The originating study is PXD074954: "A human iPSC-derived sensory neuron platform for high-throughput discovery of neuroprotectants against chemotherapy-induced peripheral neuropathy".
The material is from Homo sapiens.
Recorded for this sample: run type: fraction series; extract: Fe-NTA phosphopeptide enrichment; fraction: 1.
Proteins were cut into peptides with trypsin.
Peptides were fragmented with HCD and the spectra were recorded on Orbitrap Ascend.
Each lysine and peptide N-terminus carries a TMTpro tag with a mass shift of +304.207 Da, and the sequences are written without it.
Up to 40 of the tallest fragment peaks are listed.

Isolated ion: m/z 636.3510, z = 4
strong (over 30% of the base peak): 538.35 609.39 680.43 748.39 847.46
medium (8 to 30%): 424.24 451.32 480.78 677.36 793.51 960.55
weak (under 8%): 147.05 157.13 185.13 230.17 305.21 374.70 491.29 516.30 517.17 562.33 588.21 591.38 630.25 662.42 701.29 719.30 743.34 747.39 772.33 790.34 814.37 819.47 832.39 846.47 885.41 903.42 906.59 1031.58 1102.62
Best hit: WADAVIAAGGDGTM[+15.9949]LLAASK
Match confidence: very strong, 99%
Modified residues: oxidation on M14; Formula: C100[13C]14H186N24[15N]4O34S; Calculated monoisotopic mass: 2541.3758 Da; Precursor mass error: -0.4 ppm; Explained intensity: 82%; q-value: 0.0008; Order not fixed by the main ion series: G9-M14
Fragment annotation: int. IA-CO = 157.13, int. IA = 185.13, intact tag = 305.21, y1 = 451.32, b1 = 491.29, y2 = 538.35, b2 = 562.33, y3-H2O = 591.38, y3 = 609.39, y4-H2O = 662.42, b3 = 677.36, y4 = 680.43, y13-H2O²⁺ = 747.39, b4 = 748.39, y5 = 793.51, a5 = 819.47, b5 = 847.46, y6 = 906.59, b6 = 960.55, b7 = 1031.58, b8 = 1102.62